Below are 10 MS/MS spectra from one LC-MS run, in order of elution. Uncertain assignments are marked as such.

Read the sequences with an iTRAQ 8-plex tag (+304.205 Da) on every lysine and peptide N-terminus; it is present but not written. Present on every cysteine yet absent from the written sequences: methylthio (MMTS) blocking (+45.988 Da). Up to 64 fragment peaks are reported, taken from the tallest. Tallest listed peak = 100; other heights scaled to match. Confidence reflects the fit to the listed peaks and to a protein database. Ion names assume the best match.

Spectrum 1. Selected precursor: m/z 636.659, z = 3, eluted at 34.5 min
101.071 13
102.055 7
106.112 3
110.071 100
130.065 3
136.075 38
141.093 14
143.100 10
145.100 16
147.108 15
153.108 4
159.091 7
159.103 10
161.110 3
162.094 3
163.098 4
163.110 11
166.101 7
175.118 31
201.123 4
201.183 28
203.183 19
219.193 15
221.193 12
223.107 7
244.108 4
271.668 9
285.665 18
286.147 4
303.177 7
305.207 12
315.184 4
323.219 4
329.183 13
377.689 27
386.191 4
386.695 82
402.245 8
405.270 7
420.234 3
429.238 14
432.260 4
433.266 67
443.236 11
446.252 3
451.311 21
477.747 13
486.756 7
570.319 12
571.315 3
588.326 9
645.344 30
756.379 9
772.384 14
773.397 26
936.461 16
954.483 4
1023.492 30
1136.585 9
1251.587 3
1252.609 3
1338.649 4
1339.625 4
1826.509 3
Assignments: 175.12 y1 +R; 303.18 y2 +Q; 402.25 y3 +V; 588.33 y4 +W; 645.34 y5 +G; 773.40 y6 +Q; 936.46 y7 +Y; 1023.49 y8 +S; 1136.59 y9 +I; 1251.59 y10 +D; 1338.65 y11 +S; 433.27 b1 +Q; 570.32 b2 +H; 285.67 b2^2; 329.18 b3^2 +S; 772.38 b4 +D; 386.70 b4^2; 443.24 b5^2 +I; 486.76 b6^2 +S; 286.15 y2-NH3; 756.38 y6-NH3; 377.69 b4-H2O^2; 954.48 b6-H2O; 477.75 b6-H2O^2; 405.27 a1; 201.12 internal-IS; 244.11 internal-GW; 101.07 imm(Q); 110.07 imm(H); 136.08 imm(Y); 159.09 imm(W)
Interpretation: QHSDISYQGWVQR
Confidence in the match: 0.75

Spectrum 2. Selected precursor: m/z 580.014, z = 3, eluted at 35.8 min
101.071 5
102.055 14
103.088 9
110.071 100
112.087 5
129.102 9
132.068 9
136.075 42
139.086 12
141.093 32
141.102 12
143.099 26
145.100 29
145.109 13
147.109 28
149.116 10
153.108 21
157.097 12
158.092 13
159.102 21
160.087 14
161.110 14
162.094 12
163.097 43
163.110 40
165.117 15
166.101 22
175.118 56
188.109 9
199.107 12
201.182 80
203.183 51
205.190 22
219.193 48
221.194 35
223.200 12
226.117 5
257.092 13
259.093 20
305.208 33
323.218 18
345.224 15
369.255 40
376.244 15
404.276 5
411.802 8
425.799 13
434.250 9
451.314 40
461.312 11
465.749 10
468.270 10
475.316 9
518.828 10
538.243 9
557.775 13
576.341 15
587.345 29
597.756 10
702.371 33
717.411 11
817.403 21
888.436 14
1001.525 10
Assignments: 175.12 y1 +R; 345.22 y3 +GL; 587.35 y5 +LE; 702.37 y6 +D; 817.40 y7 +N[+0.9840]; 888.44 y8 +A; 1001.53 y9 +L; 369.26 b1^2 +K; 425.80 b2^2 +L; 461.31 b3^2 +A; 518.83 b4^2 +N[+0.9840]; 576.34 b5^2 +D; 158.09 y1-NH3; 717.41 b8-NH3^2; 102.06 imm(E); 112.09 imm(R-NH3); 305.21 intact tag
Interpretation: KLAN[+0.9840]DLEGLR
Confidence in the match: 0.99
Species: Trichinella pseudospiralis

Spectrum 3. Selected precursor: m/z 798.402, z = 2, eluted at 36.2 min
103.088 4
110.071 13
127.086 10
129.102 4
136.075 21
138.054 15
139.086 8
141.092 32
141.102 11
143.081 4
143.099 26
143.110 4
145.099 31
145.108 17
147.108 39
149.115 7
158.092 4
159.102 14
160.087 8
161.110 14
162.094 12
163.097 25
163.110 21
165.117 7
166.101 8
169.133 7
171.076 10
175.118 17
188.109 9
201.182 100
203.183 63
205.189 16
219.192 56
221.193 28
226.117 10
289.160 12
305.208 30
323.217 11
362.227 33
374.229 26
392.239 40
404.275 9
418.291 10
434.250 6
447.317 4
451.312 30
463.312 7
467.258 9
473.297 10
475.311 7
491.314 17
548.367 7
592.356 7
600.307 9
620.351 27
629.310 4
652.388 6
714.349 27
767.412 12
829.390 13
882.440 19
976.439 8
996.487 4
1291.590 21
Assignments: 451.31 y1 +K; 600.31 y2 +C; 714.35 y3 +N; 976.44 y5 +FN[+0.9840]; 392.24 b1 +S; 620.35 b3 +VE; 767.41 b4 +F; 882.44 b5 +N[+0.9840]; 996.49 b6 +N; 473.30 b2-H2O; 463.31 a2; 592.36 a3; 305.21 intact tag
Interpretation: SVEFN[+0.9840]NCK
Confidence in the match: 0.99

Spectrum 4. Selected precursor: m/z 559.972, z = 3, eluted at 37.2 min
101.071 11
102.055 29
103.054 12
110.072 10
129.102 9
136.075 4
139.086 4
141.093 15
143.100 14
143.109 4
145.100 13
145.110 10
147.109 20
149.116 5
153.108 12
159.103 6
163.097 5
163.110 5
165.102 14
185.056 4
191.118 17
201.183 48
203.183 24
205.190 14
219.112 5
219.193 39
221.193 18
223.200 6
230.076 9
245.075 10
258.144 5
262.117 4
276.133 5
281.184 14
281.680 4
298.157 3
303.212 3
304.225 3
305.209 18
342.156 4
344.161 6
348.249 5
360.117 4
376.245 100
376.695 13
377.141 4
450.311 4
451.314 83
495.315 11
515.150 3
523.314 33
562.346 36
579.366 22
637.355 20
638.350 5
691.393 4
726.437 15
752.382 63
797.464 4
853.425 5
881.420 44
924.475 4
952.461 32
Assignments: 451.31 y1 +K; 579.37 y2 +Q; 726.44 y3 +F; 376.25 b1 +A; 523.31 b2 +F; 637.36 b3 +N; 752.38 b4 +D; 881.42 b5 +E; 952.46 b6 +A; 562.35 y2-NH3; 281.68 y2-NH3^2; 348.25 a1; 495.32 a2; 853.43 a5; 191.12 internal-AF-CO; 219.11 internal-AF; 230.08 internal-ND; 245.08 internal-DE; 262.12 internal-FN; 276.13 internal-FQ; 377.14 internal-FND; 101.07 imm(Q); 102.06 imm(E); 305.21 intact tag
Interpretation: AFNDEAFQK
Confidence in the match: 0.99
Specificity: one end was not made by the enzyme

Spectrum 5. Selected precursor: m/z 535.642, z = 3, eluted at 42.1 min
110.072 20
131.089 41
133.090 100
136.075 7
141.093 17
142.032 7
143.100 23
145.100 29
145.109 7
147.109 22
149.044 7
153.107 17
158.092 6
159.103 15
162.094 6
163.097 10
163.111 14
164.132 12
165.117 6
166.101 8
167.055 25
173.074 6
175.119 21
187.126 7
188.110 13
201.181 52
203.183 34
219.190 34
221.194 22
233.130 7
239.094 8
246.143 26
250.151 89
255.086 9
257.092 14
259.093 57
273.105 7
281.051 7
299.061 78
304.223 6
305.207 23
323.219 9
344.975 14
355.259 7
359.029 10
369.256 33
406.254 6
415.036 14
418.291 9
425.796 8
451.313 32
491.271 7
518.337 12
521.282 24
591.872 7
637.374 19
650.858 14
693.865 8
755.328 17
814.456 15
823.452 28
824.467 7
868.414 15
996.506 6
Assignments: 175.12 y1 +R; 755.33 y6; 868.41 y7 +I; 369.26 b1^2 +K; 425.80 b2^2 +I; 518.34 b4^2 +GQ; 591.87 b5^2 +F; 158.09 y1-NH3
Interpretation: KIGQFVCR
Confidence in the match: 0.70

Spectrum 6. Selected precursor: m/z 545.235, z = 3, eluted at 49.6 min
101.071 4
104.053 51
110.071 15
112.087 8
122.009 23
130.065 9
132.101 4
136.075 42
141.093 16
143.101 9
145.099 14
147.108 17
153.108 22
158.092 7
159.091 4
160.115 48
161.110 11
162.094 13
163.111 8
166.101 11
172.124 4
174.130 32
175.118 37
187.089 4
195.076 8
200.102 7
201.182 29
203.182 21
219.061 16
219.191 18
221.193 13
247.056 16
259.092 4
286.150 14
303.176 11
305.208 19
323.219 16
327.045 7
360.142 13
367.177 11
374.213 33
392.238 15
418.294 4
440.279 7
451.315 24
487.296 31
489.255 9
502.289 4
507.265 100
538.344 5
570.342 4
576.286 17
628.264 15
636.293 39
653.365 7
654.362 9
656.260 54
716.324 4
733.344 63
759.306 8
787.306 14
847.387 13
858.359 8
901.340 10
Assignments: 175.12 y1 +R; 303.18 y2 +Q; 374.21 y3 +A; 487.30 y4 +L; 636.29 y5 +C; 733.34 y6 +P; 367.18 y6^2; 847.39 y7 +N; 507.27 b2 +SD; 656.26 b3 +C; 787.31 b4 +M; 901.34 b5 +N; 158.09 y1-NH3; 286.15 y2-NH3; 716.32 y6-NH3; 489.26 b2-H2O; 628.26 a3; 759.31 a4; 200.10 internal-AQ; 219.06 internal-PC-CO; 247.06 internal-PC; 360.14 internal-PCL; 101.07 imm(Q); 104.05 imm(M); 112.09 imm(R-NH3); 305.21 intact tag
Interpretation: SDCMNPCLAQR
Confidence in the match: 0.99
Specificity: one end was not made by the enzyme

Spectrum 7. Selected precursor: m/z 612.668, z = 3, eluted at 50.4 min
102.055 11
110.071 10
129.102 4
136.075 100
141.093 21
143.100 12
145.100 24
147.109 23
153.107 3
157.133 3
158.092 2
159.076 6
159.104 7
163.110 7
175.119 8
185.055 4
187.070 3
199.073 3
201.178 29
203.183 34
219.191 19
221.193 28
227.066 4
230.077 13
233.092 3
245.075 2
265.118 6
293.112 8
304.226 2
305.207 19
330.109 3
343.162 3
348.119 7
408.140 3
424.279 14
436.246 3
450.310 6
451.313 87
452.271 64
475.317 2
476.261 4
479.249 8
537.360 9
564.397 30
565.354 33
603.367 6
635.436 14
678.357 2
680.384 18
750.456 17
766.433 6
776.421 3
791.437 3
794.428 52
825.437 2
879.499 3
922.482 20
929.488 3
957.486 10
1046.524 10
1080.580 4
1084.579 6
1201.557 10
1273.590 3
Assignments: 451.31 y1 +K; 564.40 y2 +L; 635.44 y3 +A; 750.46 y4 +N[+0.9840]; 879.50 y5 +E; 452.27 b1 +F; 565.35 b2 +L; 680.38 b3 +N[+0.9840]; 794.43 b4 +N; 957.49 b5 +Y; 1201.56 b7 +EN[+0.9840]; 776.42 b4-H2O; 424.28 a1; 537.36 a2; 766.43 a4; 929.49 a5; 159.08 internal-N[+0.9840]A-CO; 187.07 internal-N[+0.9840]A; 230.08 internal-N[+0.9840]N; 245.08 internal-EN[+0.9840]; 265.12 internal-YE-CO; 293.11 internal-YE; 102.06 imm(E); 136.08 imm(Y); 305.21 intact tag
Interpretation: FLN[+0.9840]NYEN[+0.9840]ALK
Confidence in the match: 0.98

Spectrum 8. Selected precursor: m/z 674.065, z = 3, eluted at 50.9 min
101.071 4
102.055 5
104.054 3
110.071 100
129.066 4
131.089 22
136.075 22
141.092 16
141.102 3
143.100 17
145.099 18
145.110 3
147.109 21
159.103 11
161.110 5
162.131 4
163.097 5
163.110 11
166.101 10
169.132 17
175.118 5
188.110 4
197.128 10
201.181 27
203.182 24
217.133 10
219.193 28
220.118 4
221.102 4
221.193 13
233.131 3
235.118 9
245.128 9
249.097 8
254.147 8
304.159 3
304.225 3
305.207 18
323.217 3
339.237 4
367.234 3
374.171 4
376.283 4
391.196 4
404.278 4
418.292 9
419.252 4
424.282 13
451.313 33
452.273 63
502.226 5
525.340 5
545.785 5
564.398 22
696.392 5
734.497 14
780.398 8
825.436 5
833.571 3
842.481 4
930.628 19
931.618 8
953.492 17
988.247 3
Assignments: 451.31 y1 +K; 564.40 y2 +L; 339.24 y3^2 +I; 734.50 y4 +G; 833.57 y5 +V; 930.63 y6 +P; 452.27 b1 +F; 696.39 b3 +PF; 825.44 b4 +E; 953.49 b5 +Q; 545.79 b6^2 +H; 424.28 a1; 254.15 internal-PVG; 502.23 internal-PFEQ; 101.07 imm(Q); 102.06 imm(E); 110.07 imm(H); 305.21 intact tag
Interpretation: FPFEQHPVGILK
Confidence in the match: 0.99
Specificity: one end was not made by the enzyme

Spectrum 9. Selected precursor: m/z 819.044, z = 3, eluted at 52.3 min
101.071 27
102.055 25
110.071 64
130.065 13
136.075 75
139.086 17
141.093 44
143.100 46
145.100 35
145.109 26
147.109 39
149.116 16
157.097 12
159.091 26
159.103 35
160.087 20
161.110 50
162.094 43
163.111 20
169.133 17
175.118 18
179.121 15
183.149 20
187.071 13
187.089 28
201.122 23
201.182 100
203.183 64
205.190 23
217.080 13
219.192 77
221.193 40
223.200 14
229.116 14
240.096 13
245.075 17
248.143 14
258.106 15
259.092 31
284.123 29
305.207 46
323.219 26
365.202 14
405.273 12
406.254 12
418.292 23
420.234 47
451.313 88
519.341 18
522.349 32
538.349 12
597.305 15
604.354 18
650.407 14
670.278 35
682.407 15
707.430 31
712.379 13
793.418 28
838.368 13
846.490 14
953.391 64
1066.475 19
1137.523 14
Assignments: 451.31 y1 +K; 522.35 y2 +A; 650.41 y4 +GA; 707.43 y5 +G; 420.23 b1 +D; 670.28 b3 +CT; 838.37 b5 +PA; 953.39 b6 +N[+0.9840]; 1066.48 b7 +I; 1137.52 b8 +A; 102.06 imm(E); 305.21 intact tag
Interpretation: DCTPAN[+0.9840]IAAN[+0.9840]ECFGGAAK
Confidence in the match: 0.90
Also possible: DCTPAN[+0.9840]IAANECFGGAAK as its M+1 isotope 0.05
Either deamidation, or the instrument picked a heavier isotope.

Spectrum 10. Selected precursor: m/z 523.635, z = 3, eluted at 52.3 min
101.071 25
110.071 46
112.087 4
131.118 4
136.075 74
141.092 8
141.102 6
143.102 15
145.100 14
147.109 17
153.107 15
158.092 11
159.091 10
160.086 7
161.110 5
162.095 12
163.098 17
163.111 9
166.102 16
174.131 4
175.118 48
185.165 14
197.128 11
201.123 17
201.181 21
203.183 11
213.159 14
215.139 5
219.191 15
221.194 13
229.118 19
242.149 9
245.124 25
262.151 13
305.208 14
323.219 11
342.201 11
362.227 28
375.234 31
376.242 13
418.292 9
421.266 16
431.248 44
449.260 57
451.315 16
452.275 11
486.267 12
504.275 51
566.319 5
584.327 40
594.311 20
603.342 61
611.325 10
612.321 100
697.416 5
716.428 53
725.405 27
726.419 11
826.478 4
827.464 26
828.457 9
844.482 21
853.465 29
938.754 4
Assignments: 175.12 y1 +R; 262.15 y2 +S; 375.23 y3 +I; 504.28 y4 +E; 603.34 y5 +V; 716.43 y6 +L; 844.48 y7 +Q; 362.23 b1 +G; 449.26 b2 +S; 612.32 b3 +Y; 725.41 b4 +L; 853.47 b5 +Q; 158.09 y1-NH3; 245.12 y2-NH3; 486.27 y4-H2O; 826.48 y7-H2O; 827.46 y7-NH3; 431.25 b2-H2O; 594.31 b3-H2O; 421.27 a2; 584.33 a3; 697.42 a4; 185.17 internal-LV-CO; 201.12 internal-IS; 213.16 internal-LV; 229.12 internal-VE; 242.15 internal-LQ; 342.20 internal-LVE; 101.07 imm(Q); 112.09 imm(R-NH3); 136.08 imm(Y); 305.21 intact tag
Interpretation: GSYLQLVEISR
Confidence in the match: 0.99
Species: Bos taurus; Specificity: one end was not made by the enzyme

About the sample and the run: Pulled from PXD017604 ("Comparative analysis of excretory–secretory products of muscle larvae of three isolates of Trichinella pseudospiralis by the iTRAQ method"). The sample material stems from Trichinella pseudospiralis. Excretory-secretory products of muscle larvae from three geographic isolates of Trichinella pseudospiralis (Russia, USA, Australia) were compared by iTRAQ-based quantitative proteomics. Each isolate was labelled with two iTRAQ channels, and all six were pooled, so every run holds all isolates. Experimental condition: material: excretory-secretory products of muscle larvae; time: muscle larva stage; isolates mixed: USA, Australia, Russia (2 channels each). Digestion enzyme: trypsin. Measurements were performed with Q Exactive as the instrument.